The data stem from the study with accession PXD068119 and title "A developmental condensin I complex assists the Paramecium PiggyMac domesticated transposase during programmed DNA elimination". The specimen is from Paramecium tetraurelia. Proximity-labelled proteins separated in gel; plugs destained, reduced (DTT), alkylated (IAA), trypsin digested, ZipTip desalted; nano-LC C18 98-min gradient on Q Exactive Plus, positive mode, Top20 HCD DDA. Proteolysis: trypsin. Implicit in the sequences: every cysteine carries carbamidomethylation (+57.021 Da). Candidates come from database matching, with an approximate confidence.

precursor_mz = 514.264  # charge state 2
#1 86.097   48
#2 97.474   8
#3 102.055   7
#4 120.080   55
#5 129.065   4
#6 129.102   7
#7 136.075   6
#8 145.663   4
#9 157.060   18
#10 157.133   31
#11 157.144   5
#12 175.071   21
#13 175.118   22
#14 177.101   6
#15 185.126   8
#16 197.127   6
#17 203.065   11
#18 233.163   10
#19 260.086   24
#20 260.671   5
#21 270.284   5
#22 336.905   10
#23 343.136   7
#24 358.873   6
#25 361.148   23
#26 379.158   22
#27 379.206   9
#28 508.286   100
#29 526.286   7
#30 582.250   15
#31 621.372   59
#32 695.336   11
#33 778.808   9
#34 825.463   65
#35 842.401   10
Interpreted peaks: 175.118 y1 +R | 508.286 y4 +GLY | 621.372 y5 +I | 825.463 y7 +GF | 203.065 b2 +SD | 260.086 b3 +G | 175.071 a2 | 86.097 Imm-L/I | 120.080 Imm-F | 136.075 Imm-Y
Assignment: SDGFIGLYR - confident
Intensity explained: 62%; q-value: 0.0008; Observed mass: 1026.513 Da; Residues whose order the peaks leave open: S1-D2, G6-Y8